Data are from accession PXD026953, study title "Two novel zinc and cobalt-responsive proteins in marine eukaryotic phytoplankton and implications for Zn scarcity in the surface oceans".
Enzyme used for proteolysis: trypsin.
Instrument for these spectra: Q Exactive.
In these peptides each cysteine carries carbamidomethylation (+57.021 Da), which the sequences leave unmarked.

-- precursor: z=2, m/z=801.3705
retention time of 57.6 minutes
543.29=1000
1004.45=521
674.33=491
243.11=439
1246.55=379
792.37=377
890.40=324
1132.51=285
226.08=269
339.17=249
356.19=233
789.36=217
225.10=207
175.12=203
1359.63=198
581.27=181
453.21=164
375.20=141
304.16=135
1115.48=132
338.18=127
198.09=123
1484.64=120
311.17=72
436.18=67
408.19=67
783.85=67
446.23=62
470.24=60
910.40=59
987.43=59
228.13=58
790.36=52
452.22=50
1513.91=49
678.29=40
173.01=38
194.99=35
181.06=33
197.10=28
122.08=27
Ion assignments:
175.12: y1 +R
304.16: y2 +E
375.20: y3 +A
446.23: y4 +A
543.29: y5 +P
674.33: y6 +M
789.36: y7 +D
890.40: y8 +T
1004.45: y9 +N
1132.51: y10 +Q
1246.55: y11 +N
1359.63: y12 +L
243.11: b2 +QN
356.19: b3 +L
470.24: b4 +N
987.43: y9-NH3
1115.48: y10-NH3
225.10: b2-H2O
226.08: b2-NH3
338.18: b3-H2O
339.17: b3-NH3
452.22: b4-H2O
453.21: b4-NH3
581.27: b5-NH3
910.40: b8-H2O
792.37: prec-H2O++
228.13: int. NL
Ranking:
#1 QNLNQNTDMPAAER (0.99)
Modifications: none | Formula: C63H104N22O25S | Explained intensity: 89% | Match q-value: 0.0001 | Protein: Transketolase (TKT2, B8BTR4) | Neutral mass: 1600.726 Da